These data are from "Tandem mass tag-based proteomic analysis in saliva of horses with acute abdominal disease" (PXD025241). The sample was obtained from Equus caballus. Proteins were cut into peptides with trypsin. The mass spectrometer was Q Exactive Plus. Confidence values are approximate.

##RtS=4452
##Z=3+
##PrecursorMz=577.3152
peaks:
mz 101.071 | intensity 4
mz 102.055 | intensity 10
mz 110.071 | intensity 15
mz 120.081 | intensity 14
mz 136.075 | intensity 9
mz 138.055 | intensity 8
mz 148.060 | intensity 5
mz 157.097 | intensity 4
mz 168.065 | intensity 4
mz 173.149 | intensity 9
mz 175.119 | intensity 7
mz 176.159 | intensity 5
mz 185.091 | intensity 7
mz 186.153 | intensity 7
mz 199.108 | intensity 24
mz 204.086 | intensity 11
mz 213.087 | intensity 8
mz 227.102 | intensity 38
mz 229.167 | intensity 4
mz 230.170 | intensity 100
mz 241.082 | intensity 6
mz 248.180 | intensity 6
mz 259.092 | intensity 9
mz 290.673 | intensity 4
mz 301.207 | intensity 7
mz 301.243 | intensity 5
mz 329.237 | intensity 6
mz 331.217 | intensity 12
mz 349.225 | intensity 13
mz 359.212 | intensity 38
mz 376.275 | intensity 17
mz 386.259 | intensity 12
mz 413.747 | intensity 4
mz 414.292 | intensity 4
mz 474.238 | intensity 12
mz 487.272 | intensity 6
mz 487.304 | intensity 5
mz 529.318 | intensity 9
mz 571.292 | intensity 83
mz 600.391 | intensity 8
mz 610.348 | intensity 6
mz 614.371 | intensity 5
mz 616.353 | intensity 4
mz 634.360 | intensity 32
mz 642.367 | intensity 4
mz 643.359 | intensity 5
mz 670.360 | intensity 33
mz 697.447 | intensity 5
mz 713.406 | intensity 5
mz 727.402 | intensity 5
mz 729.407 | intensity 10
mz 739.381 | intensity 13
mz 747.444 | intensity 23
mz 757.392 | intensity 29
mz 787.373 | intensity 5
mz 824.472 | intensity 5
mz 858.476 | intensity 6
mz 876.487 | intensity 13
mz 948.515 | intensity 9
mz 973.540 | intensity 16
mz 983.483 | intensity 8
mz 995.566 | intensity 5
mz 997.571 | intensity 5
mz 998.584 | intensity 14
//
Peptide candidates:
1) [+229.1629]-EPDVSPEIK[+229.1629]EE [50%]
2) [+229.1629]-EPDVSPELK[+229.1629]EE [50%]
I/L variants: identical fragment masses.
Labelled peaks, taking the likeliest candidate: y1 = 148.060, y3 = 634.360, y4 = 747.444, y5 = 876.487, y6 = 973.540, y6++ = 487.272, b1 = 359.212, b3 = 571.292, b4 = 670.360, b5 = 757.392, b7 = 983.483, y2-H2O = 259.092, y3-H2O = 616.353, y5-H2O = 858.476, b5-H2O = 739.381, a1 = 331.217, a4 = 642.367, SP-CO internal = 157.097, SP internal = 185.091, PE-CO internal = 199.108, PD internal = 213.087, PE internal = 227.102, K[+229.1629]E internal = 487.304, EIK[+229.1629] internal = 600.391, PEIK[+229.1629] internal = 697.447, imm E = 102.055, whole tag = 230.170